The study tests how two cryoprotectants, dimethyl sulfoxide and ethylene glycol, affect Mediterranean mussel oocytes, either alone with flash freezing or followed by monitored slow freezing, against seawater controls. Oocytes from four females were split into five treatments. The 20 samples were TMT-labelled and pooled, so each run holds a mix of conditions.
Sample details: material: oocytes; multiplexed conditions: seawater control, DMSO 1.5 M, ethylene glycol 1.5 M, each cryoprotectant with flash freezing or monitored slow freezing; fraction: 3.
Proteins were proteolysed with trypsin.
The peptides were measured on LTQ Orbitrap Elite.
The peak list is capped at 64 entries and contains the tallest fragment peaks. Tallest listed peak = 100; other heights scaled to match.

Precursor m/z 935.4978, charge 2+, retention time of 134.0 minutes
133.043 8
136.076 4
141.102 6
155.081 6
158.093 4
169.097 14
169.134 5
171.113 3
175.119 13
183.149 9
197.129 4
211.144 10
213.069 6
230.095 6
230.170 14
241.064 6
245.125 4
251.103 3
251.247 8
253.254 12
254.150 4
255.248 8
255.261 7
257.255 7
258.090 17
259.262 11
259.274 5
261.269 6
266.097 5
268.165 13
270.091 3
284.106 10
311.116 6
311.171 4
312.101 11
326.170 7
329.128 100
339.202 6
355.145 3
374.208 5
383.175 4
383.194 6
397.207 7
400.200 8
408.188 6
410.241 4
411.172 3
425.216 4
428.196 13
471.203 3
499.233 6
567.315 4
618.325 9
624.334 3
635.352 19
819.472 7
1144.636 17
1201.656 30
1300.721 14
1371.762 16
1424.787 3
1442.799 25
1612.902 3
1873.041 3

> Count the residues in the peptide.
18 residues in total.

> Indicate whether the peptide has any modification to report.
Yes, this peptide carries carbamidomethylation on C1.

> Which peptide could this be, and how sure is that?
C(+57.02)PAVAAVGPVEALPIYSR
Estimated probability: 99%

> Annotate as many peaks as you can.
b3	329.128
y11	1201.656
y14	1442.799
y5	635.352
y10	1144.636
b2	258.090
y13	1371.762
internal PA	169.097
y12	1300.721
b4	428.196
y1	175.119
internal PAV	268.165
internal LP	211.144
internal LP-28	183.149
y5-17	618.325
a4	400.200
a1	133.043
y7	819.472
internal PVE	326.170
internal PVEA	397.207
internal PA-28	141.102
a2	230.095
internal PAVA	339.202
y3-17	408.188
b3-18	311.116
b5	499.233
internal GPVE	383.194
internal GP	155.081
internal PV-28	169.134
internal PIY	374.208
internal PAVAA	410.241
internal PV	197.129
internal VGP	254.150
y3	425.216
y2-17	245.125
y1-17	158.093
Imm-Y	136.076
y14-18	1424.787
internal AV	171.113
y16	1612.902
internal YS	251.103

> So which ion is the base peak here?
The signal at m/z 329.128 is annotated b3: the first 3 residues (CPA), charge 1+.